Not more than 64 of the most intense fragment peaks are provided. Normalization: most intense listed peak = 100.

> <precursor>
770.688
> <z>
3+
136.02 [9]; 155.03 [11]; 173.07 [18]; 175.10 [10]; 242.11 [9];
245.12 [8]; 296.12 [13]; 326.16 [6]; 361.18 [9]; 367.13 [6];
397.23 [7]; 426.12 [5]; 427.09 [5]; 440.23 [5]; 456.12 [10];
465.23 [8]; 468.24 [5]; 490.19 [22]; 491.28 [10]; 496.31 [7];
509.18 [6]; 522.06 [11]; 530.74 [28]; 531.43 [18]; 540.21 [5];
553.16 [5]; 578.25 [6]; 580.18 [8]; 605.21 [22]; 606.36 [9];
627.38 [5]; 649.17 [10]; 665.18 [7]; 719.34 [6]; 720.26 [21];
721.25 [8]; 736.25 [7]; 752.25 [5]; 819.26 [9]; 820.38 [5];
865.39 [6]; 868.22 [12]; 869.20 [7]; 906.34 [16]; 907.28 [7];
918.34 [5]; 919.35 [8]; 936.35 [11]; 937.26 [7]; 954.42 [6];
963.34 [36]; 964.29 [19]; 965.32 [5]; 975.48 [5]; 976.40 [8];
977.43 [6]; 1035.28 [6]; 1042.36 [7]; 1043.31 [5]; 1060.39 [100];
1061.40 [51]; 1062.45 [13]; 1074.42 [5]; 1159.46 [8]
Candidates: {"S[Phospho]ISSSNPDLAVVPGSVDDEVSR": "40%", "SISSS[Phospho]NPDLAVVPGSVDDEVSR": "25%", "SISS[Phospho]SNPDLAVVPGSVDDEVSR": "15%", "SIS[Phospho]SSNPDLAVVPGSVDDEVSR": "15%"}
Protein's organism: Mus musculus; Measured neutral mass: 2309.042 Da
Matched peaks (top candidate): 175.10 y_1 | 245.12 y_2-17 | 361.18 y_3 | 490.19 y_4 | 530.74 y_10(2+) | 580.18 y_11(2+) | 605.21 y_5 | 606.36 y_5+i | 720.26 y_6 | 721.25 y_6+i | 736.25 b_7-17 | 819.26 y_7 | 820.38 y_7+i | 868.22 b_8 | 869.20 b_8+i | 906.34 y_8 | 907.28 y_8+i | 919.35 y_18-18(2+) | 954.42 b_10-98 | 963.34 y_9 | 975.48 b_19(2+) | 976.40 b_20-98(2+) | 1035.28 b_10-17 | 1042.36 y_10-18 | 1043.31 y_10-18+i | 1060.39 y_10 | 1061.40 y_10+i | 1159.46 y_11

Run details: The biological material was derived from Mus musculus. The sample: material: endothelial cells; extract: phosphopeptide enrichment, TiO2. Acquisition was done on Orbitrap Fusion Lumos. MS2 resolution: low (0.5 m/z tolerance).